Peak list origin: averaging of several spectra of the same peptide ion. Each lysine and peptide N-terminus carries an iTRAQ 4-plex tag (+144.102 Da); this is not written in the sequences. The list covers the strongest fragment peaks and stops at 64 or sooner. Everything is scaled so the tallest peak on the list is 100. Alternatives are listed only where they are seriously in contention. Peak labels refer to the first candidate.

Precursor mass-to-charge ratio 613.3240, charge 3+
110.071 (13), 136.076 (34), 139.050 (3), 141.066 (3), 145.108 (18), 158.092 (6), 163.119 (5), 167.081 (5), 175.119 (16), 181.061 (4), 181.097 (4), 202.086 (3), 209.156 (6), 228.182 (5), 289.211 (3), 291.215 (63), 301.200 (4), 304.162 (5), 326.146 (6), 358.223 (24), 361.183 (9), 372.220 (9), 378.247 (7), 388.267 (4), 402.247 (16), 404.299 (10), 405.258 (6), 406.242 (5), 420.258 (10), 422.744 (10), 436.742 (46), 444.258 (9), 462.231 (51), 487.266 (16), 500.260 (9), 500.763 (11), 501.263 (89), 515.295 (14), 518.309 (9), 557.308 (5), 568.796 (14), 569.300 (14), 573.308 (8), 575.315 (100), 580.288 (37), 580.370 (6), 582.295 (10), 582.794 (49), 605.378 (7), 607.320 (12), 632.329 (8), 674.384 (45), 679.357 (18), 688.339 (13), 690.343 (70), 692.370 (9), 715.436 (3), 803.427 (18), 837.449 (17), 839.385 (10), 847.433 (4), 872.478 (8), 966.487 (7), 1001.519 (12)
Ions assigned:
y1: 175.119
y2: 304.162
y3: 361.183
y3 2+: 181.097
y4: 462.231
y5: 575.315
y6: 674.384
y7: 837.449
y8: 966.487
b1 2+: 209.156
b2: 580.370
b3 2+: 372.220
b4: 872.478
b4 2+: 436.742
b5: 1001.519
b5 2+: 501.263
b6 2+: 582.794
b7 2+: 632.329
y1-NH3: 158.092
y5-H2O: 557.308
a3: 715.436
parent-H2O 3+: 607.320
Imm-Y: 136.076
intact tag: 145.108
Best hit: KYYEEYVITGER (0.99)
Matched intensity: 53%
Order not shown by the fragments: none

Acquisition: The sample originates from Plasmodium falciparum. Which fragmentation method? HCD.